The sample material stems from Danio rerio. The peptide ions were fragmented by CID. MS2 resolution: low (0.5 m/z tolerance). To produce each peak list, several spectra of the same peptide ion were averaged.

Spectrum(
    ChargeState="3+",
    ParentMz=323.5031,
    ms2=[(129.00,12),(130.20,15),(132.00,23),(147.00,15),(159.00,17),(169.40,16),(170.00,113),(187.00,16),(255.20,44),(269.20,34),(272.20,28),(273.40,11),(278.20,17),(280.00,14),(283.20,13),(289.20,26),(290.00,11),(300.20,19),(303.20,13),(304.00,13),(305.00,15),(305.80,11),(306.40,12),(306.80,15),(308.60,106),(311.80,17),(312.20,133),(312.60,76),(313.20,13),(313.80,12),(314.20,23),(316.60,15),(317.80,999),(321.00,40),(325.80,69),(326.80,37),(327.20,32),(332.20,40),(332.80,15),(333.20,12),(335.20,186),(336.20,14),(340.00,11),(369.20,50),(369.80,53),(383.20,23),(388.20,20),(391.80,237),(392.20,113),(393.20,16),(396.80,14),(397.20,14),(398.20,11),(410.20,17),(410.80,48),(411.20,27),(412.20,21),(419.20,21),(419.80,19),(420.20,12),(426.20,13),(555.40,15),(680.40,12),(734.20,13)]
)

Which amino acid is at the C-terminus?
Lysine, symbol K.

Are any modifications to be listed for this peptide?
No, nothing to report.

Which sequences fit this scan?
WLNEHAAK 0.99

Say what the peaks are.
289.20 → y3
335.20 → y6^2+
391.80 → y7^2+
317.80 → precursor-H2O^3+